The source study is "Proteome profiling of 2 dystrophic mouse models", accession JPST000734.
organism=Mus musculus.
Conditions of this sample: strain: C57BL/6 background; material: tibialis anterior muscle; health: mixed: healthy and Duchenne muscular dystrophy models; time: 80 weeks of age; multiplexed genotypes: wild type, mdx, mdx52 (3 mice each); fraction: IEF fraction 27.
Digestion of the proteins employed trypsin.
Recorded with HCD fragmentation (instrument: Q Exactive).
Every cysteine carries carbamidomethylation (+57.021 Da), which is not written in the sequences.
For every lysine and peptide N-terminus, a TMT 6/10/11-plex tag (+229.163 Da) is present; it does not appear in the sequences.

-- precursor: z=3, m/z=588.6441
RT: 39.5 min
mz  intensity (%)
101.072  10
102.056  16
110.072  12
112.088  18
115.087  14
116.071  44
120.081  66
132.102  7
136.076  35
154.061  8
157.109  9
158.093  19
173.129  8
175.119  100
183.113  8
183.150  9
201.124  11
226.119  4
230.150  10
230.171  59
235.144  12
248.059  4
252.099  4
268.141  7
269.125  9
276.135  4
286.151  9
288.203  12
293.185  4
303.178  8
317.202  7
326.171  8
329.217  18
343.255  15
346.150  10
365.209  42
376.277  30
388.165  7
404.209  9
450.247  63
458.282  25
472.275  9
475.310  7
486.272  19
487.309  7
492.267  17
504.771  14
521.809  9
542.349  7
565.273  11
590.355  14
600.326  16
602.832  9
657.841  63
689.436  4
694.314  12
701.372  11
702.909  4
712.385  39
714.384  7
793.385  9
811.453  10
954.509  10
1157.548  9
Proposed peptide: LDRDVE(me)VEDFQR (good)
Molecular formula: C73[13C]4H123N20[15N]O26
Calculated monoisotopic mass: 1762.9053 Da
Precursor mass error: +2.9 ppm
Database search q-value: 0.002
Protein match: Laminin subunit alpha-4 (Lama4, P97927)
Residues: 1374-1385
Species: Mus musculus
Measured neutral mass: 1762.910 Da
Order taken from the database: R3-D4, V5-E6
Annotated peaks:
101.072  immonium Q
102.056  immonium E
112.088  immonium R-17
120.081  immonium F
157.109  y1-18
158.093  y1-17
175.119  y1
230.171  whole tag
276.135  int FQ
286.151  y2-17
303.178  y2
343.255  b1
365.209  b4^2+
450.247  y3
458.282  b2
486.272  b6^2+
565.273  y4
600.326  b8^2+
657.841  b9^2+
694.314  y5
712.385  b4-17
793.385  y6
811.453  b5-17
954.509  b6-17